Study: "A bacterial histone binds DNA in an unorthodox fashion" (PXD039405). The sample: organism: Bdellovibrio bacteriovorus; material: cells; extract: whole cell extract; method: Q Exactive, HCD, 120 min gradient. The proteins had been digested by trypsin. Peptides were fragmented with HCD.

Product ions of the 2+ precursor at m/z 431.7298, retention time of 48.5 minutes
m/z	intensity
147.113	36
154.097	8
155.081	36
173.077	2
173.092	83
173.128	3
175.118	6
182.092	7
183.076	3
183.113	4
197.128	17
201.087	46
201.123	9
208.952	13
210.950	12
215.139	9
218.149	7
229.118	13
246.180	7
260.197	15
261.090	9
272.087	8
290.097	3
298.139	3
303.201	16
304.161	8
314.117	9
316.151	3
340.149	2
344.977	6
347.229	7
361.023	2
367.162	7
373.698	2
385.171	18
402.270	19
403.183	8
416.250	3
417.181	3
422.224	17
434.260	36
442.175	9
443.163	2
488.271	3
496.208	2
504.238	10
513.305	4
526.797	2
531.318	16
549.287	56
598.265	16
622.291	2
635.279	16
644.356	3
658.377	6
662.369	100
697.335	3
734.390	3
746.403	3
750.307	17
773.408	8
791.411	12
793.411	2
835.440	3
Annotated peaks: 147.113 (y(1)), 260.197 (y(2)), 347.229 (y(3)), 434.260 (y(4)), 549.287 (y(5)), 662.369 (y(6)), 791.411 (y(7)), 201.087 (b(2)), 416.250 (y(4)-H2O), 644.356 (y(6)-H2O), 773.408 (y(7)-H2O), 183.076 (b(2)-H2O), 173.092 (a(2)), 173.128 (internal-SI-CO), 183.113 (internal-SI-H2O), 201.123 (internal-SI), 229.118 (internal-ID), 272.087 (internal-DSS-H2O), 290.097 (internal-DSS), 298.139 (internal-IDS-H2O), 316.151 (internal-IDS), 403.183 (internal-IDSS)
Candidate sequences:
#1 AEIDSSIK (0.99)
Formula: C36H63N9O15
Matched intensity: 56%
Bonds covered: 7 of 7
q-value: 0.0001
Protein's organism: Bdellovibrio bacteriovorus
Neutral mass: 861.445 Da
Residues the ladder does not order: none